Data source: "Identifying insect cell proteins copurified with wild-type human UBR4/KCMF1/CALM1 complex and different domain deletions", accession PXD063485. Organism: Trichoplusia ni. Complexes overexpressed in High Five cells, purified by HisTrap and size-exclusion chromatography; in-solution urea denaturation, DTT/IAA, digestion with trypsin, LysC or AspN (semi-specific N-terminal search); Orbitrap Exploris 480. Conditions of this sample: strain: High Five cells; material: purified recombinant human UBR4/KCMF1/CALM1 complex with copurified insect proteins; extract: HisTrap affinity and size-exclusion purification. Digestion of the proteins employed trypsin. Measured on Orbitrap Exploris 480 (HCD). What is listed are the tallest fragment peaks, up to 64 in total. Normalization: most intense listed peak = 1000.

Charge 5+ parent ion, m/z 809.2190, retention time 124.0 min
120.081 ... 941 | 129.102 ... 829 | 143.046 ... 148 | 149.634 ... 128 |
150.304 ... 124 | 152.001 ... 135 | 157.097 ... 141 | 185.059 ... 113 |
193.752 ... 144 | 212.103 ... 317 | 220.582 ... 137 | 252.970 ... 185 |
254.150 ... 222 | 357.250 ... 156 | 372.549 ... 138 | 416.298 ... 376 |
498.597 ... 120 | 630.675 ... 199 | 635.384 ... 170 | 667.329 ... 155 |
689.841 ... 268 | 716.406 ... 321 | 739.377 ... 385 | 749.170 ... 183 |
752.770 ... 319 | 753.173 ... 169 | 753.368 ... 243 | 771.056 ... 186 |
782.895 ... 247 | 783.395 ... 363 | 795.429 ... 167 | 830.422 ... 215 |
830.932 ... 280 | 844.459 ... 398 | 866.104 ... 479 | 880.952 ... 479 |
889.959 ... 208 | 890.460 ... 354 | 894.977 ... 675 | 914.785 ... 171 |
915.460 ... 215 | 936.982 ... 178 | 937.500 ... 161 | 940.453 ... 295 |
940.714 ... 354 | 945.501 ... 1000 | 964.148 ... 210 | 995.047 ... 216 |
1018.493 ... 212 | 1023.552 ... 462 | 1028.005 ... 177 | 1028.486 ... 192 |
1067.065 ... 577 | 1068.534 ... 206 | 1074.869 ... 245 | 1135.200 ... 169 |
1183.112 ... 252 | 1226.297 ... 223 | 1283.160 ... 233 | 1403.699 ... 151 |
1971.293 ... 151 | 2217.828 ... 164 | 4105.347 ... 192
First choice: [Carbamidomethyl]-VPNPTYGDLNHLVSLTMSGVTTC[Carbamidomethyl]LRFPGQLNADLRK 0.30
Peaks accounted for: 120.08: imm. F, 129.10: a1, 157.10: b1, 212.10: int PN, 254.15: b2, 416.30: y3, 630.68: y16³⁺, 689.84: b12²⁺, 716.41: y6, 739.38: b13²⁺, 782.90: b14²⁺, 783.40: b14²⁺ iso1, 830.42: b15-H2O²⁺, 830.93: b15-NH3²⁺, 844.46: y14²⁺, 880.95: b16-H2O²⁺, 889.96: b16²⁺, 890.46: b16²⁺ iso1, 894.98: y15²⁺, 936.98: y16-NH3²⁺, 945.50: y16²⁺, 995.05: y17²⁺, 1018.49: b19-H2O²⁺, 1023.55: y18²⁺, 1067.07: y19²⁺, 1068.53: b20-NH3²⁺, 1183.11: y21²⁺, 1283.16: y23²⁺